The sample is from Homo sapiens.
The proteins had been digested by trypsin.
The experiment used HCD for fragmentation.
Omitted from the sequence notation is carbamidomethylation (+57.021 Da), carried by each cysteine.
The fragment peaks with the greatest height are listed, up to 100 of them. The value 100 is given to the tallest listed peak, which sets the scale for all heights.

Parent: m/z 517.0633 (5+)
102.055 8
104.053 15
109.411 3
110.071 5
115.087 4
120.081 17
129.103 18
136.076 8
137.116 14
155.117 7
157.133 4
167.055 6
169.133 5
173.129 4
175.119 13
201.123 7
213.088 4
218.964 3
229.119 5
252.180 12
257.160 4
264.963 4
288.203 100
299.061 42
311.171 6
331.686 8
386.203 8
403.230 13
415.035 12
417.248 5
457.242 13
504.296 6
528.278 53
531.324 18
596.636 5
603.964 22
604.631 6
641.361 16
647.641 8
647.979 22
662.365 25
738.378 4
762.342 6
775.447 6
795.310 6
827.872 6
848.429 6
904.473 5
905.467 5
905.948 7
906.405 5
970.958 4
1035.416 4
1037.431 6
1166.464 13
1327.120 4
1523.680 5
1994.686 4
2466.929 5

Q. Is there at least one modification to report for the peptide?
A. None to report.

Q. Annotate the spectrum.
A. immonium E (102.06), immonium M (104.05), b2-H2O²⁺ (120.08), immonium Y (136.08), y1 (175.12), int(DI-CO) (201.12), int(DI) (229.12), b2 (257.16), y2 (288.20), y5²⁺ (331.69), b3 (386.20), y3 (403.23), b4 (457.24), b5 (528.28), y4 (531.32), y14³⁺ (603.96), b6 (641.36), y15³⁺ (647.64), y5 (662.37), y6 (775.45), y15²⁺ (970.96)

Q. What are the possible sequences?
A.
1. KQEAAIMDYNRDIEEIMKDIR | 99%